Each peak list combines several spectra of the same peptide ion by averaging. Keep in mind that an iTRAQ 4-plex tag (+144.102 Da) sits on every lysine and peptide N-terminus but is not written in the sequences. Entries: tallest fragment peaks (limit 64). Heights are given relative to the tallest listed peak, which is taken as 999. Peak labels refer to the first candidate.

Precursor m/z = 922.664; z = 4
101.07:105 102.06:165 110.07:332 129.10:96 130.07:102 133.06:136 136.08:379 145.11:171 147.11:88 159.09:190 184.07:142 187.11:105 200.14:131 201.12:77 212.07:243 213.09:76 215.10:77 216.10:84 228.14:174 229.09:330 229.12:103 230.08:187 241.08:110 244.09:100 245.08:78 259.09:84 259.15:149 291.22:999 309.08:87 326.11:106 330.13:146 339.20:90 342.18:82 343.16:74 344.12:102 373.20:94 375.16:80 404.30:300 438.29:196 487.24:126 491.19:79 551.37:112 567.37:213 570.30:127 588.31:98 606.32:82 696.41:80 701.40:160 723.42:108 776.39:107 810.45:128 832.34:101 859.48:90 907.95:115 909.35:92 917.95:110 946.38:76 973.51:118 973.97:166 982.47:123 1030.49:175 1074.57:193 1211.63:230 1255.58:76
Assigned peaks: 291.22 y1 +K, 404.30 y2 +I, 567.37 y3 +Y, 696.41 y4 +E, 859.48 y5 +Y, 973.51 y6 +N, 1074.57 y7 +T, 1211.63 y8 +H, 606.32 y8^2, 907.95 y13^2, 1030.49 y15^2 +NM, 259.15 b1 +N, 373.20 b2 +N, 487.24 b3 +N, 342.18 int(NNI), 344.12 int(NND), 491.19 int(DNNF), 102.06 E immonium, 110.07 H immonium, 136.08 Y immonium, 145.11 whole tag
Sequence: NNNDNDNNNNNNINMDNNFIHTNYEYIK
Estimated confidence: 90%
Mods: only the fixed ones
Monoisotopic mass: 3686.6284 Da
Order not fixed by the main ion series: D4-I13, N14-M15, D16-I20

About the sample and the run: The sample originates from Plasmodium falciparum. Peptide fragmentation: HCD.